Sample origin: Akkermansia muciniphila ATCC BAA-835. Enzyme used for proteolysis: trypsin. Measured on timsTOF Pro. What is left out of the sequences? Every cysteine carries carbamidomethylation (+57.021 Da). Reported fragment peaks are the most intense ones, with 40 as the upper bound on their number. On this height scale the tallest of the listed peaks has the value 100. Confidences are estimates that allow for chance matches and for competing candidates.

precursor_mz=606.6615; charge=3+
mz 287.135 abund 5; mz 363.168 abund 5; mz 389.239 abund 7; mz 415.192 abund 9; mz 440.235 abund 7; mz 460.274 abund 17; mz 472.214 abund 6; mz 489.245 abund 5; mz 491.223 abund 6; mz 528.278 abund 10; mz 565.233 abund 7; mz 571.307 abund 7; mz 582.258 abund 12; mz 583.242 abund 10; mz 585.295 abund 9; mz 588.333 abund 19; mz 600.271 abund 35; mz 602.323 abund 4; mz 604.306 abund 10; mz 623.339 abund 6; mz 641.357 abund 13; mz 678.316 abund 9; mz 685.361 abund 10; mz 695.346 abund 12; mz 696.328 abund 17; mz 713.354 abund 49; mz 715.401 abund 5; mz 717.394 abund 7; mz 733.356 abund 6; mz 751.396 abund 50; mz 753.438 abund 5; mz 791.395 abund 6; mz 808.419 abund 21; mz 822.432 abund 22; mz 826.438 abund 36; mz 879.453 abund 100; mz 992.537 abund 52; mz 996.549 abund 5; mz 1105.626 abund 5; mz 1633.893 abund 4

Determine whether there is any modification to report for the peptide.
No, none.

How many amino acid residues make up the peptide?
17 residues long.

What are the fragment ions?
b3 (287.135); internal AYQ (363.168); y3 (389.239); internal QTGQ (415.192); y8^2 (440.235); y4 (460.274); b5 (472.214); y5-NH3 (571.307); b6-H2O (582.258); b6-NH3 (583.242); y5 (588.333); b6 (600.271); a7 (685.361); b7-H2O (695.346); b7-NH3 (696.328); b7 (713.354); y6 (751.396); y7 (822.432); b8 (826.438); y8 (879.453); y9 (992.537); b10 (996.549); y10 (1105.626)

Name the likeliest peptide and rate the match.
GQTGQQLLLGAYQALEK (prob. 99%)

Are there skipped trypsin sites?
It has none.

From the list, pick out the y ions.
y3, y4, y5, y6, y7, y8, y9 and y10.

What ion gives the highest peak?
Peak at m/z 879.453, assigned y8: the last 8 residues (GAYQALEK), charge 1+.